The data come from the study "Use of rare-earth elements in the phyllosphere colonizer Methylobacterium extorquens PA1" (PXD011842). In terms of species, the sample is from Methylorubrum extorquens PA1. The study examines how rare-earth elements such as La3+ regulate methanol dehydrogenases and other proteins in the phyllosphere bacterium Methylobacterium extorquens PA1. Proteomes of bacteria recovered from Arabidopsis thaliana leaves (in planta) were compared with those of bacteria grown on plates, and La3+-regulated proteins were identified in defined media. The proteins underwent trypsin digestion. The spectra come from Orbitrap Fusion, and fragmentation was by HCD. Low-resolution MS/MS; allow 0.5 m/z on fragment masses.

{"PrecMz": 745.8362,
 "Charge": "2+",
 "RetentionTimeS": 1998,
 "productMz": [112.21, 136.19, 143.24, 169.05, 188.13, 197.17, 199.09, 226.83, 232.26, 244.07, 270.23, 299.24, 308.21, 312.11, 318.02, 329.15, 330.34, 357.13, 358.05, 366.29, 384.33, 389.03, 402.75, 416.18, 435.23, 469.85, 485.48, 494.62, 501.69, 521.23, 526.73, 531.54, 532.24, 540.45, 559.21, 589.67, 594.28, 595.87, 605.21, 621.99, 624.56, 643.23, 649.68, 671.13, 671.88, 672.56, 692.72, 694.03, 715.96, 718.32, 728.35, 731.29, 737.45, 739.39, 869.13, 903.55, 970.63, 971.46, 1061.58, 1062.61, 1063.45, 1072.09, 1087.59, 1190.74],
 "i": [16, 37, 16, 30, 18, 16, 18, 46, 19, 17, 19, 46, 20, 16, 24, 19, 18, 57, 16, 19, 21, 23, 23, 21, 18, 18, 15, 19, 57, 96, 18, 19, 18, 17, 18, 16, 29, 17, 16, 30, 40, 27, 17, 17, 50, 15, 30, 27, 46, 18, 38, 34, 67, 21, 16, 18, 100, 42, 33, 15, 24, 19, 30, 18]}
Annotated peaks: 521.23 (y3 +WC(cam)R); 903.55 (y7); 1087.59 (y9 +PS); 624.56 (y10 2+ +C(cam)); 244.07 (b2 +SR); 970.63 (b9); 718.32 (y5-NH3); 739.39 (b7-NH3); 971.46 (b9 isotope)
Top hit: SRC(cam)PSAPVDWC(cam)R - very high
Mass error: +1.6 ppm | Intensity explained: 22% | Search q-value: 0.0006 | Species: Methylorubrum extorquens | Measured neutral mass: 1489.658 Da | Order taken from the database: S1-R2, P4-S5, A6-D9, W10-R12